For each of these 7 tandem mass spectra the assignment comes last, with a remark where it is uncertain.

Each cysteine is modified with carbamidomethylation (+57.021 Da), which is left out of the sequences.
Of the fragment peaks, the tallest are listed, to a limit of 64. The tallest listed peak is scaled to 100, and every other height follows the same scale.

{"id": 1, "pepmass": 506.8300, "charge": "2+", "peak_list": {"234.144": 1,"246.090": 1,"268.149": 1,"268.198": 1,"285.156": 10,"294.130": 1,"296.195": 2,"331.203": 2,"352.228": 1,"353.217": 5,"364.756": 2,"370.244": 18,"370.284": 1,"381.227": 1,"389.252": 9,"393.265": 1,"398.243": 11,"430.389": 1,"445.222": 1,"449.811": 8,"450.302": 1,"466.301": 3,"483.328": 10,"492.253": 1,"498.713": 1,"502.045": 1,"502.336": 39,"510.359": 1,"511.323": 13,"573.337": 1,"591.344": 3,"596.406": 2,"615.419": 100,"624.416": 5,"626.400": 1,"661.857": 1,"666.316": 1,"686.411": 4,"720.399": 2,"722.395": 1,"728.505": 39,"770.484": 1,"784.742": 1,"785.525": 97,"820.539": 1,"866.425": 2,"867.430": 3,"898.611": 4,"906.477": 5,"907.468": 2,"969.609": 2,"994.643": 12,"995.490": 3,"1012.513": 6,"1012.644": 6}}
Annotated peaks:
| m/z | ion |
|---|---|
| 285.156 | b4+ |
| 364.756 | y5++ |
| 370.244 | a5+ |
| 389.252 | y2+ |
| 393.265 | y6++ |
| 398.243 | b5+ |
| 449.811 | y7++ |
| 483.328 | a6+ |
| 502.336 | y3+ |
| 511.323 | b6+ |
| 615.419 | y4+ |
| 624.416 | b7+ |
| 728.505 | y5+ |
| 785.525 | y6+ |
| 820.539 | b8-H2O+ |
| 898.611 | y7+ |
Match: GGLGLILK[+86.0368]R
Match confidence: probable, 90%
Other candidates: -
Formula: C46H85N13O12
Species: Mus musculus

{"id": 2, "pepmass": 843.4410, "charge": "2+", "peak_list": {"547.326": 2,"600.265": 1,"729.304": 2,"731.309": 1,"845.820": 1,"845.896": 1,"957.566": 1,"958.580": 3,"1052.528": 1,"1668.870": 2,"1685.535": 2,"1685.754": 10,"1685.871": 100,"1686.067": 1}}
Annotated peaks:
| m/z | ion |
|---|---|
| 547.326 | y3+ |
| 600.265 | b6+ |
| 729.304 | b7+ |
| 957.566 | y7+ |
| 1052.528 | b10+ |
| 1685.871 | parent+ |
Match: APNSETEPLLSWK[+86.0368]K
Match confidence: unlikely, 35%
Other candidates: -

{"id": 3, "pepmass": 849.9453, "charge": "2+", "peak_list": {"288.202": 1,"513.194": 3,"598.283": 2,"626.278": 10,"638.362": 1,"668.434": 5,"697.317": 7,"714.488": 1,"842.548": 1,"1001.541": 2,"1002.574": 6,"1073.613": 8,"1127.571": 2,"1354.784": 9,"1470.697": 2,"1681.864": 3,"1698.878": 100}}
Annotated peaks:
| m/z | ion |
|---|---|
| 288.202 | y2+ |
| 513.194 | b6+ |
| 598.283 | a7+ |
| 626.278 | b7+ |
| 697.317 | b8+ |
| 714.488 | y5+ |
| 842.548 | y6+ |
| 1002.574 | y7+ |
| 1073.613 | y8+ |
| 1354.784 | y11+ |
| 1698.878 | parent+ |
Match: GGDDPAIACQK[+86.0368]VILR
Match confidence: probable, 90%
Other candidates: -
Formula: C72H123N21O24S
Species: Mus musculus

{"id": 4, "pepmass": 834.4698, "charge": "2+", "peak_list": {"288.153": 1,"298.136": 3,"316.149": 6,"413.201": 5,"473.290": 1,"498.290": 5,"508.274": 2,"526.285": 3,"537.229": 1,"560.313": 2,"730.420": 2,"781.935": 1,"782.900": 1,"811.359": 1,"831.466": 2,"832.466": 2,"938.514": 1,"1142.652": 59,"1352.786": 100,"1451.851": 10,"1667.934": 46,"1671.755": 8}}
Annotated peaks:
| m/z | ion |
|---|---|
| 288.153 | a3+ |
| 298.136 | b3-H2O+ |
| 316.149 | b3+ |
| 413.201 | b4+ |
| 498.290 | a5+ |
| 508.274 | b5-H2O+ |
| 526.285 | b5+ |
| 560.313 | y5+ |
| 730.420 | y7+ |
| 831.466 | y8+ |
| 832.466 | y8+ 13C |
| 938.514 | b8+ |
| 1142.652 | y10+ |
| 1352.786 | y12+ |
| 1451.851 | y13+ |
| 1667.934 | parent+ |
Match: DTVPIPK[+86.0368]TGLSQLGR
Match confidence: probable, 85%
Other candidates: -
Formula: C73H126N20O24
Species: Mus musculus

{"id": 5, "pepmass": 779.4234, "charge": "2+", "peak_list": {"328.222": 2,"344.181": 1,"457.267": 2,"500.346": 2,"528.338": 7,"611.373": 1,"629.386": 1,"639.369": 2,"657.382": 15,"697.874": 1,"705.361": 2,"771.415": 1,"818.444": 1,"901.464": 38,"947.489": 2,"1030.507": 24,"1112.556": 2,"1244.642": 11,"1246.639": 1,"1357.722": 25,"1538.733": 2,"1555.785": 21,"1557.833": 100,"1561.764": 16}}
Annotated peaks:
| m/z | ion |
|---|---|
| 328.222 | int(IK[+86.0368]) |
| 344.181 | int(K[+86.0368]E) |
| 457.267 | int(IK[+86.0368]E) |
| 500.346 | a4+ |
| 528.338 | b4+ |
| 629.386 | a5+ |
| 639.369 | b5-H2O+ |
| 657.382 | b5+ |
| 901.464 | y9+ |
| 1030.507 | y10+ |
| 1244.642 | y11+ |
| 1357.722 | y12+ |
| 1557.833 | parent+ |
Match: SIIK[+86.0368]EPESAAEAVK
Match confidence: possible, 40%
Other candidates: -

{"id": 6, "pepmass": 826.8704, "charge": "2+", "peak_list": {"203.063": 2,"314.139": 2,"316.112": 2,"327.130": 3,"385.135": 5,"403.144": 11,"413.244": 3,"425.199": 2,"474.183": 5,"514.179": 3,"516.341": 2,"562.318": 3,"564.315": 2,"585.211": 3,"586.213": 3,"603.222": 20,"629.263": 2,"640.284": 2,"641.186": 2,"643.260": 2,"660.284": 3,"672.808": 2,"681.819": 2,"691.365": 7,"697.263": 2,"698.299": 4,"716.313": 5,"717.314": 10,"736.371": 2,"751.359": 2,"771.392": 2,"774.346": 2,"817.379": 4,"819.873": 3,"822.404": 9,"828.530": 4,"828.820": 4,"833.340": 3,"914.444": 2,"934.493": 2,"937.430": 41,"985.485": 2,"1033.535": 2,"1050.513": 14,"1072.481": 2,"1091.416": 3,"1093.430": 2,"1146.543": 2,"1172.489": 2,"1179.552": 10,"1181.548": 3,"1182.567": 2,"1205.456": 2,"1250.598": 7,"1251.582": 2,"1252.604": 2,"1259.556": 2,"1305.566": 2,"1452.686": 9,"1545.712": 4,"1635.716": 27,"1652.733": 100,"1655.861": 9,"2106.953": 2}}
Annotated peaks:
| m/z | ion |
|---|---|
| 203.063 | b2+ |
| 316.112 | int(DAE) |
| 385.135 | b4-H2O+ |
| 403.144 | b4+ |
| 474.183 | b5+ |
| 562.318 | y4+ |
| 585.211 | b6-H2O+ |
| 603.222 | b6+ |
| 681.819 | y11-NH3++ |
| 691.365 | y5+ |
| 698.299 | b7-H2O+ |
| 716.313 | b7+ |
| 717.314 | y12-NH3++ |
| 774.346 | y13-H2O++ |
| 822.404 | y6+ |
| 937.430 | y7+ |
| 1050.513 | y8+ |
| 1091.416 | b10+ |
| 1179.552 | y9+ |
| 1205.456 | b11+ |
| 1250.598 | y10+ |
| 1652.733 | parent+ |
Match: SDAEAEIDMENSK[+86.0368]K
Match confidence: likely, 70%
Other candidates: SDAEAEIDMENSKK[+86.0368], unlikely, 20%
Positional isomers that this scan does not fully resolve.
Species: Mus musculus

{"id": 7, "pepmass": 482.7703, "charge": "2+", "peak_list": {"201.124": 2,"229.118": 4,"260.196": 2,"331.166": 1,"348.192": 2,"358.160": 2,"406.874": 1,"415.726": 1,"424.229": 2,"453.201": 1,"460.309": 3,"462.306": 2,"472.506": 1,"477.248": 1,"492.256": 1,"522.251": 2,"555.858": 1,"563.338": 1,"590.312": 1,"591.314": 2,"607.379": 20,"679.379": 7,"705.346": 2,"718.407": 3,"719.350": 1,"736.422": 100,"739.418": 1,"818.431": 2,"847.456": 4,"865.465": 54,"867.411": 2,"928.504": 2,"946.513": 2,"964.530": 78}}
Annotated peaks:
| m/z | ion |
|---|---|
| 201.124 | a2+ |
| 229.118 | b2+ |
| 260.196 | y2+ |
| 348.192 | int(FK[+72.0211]) |
| 358.160 | b3+ |
| 424.229 | y6-H2O++ |
| 460.309 | y3+ |
| 607.379 | y4+ |
| 705.346 | b5+ |
| 718.407 | y5-H2O+ |
| 736.422 | y5+ |
| 818.431 | b6+ |
| 847.456 | y6-H2O+ |
| 865.465 | y6+ |
| 964.530 | parent+ |
Match: VEEFK[+72.0211]LK
Match confidence: likely, 75%
Other candidates: -

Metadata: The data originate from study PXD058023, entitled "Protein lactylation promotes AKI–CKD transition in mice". The analysed material came from Mus musculus. Proteins were digested with trypsin. Mass spectrometer: timsTOF Pro. Charge deconvolution was applied to those fragments whose charge was readable.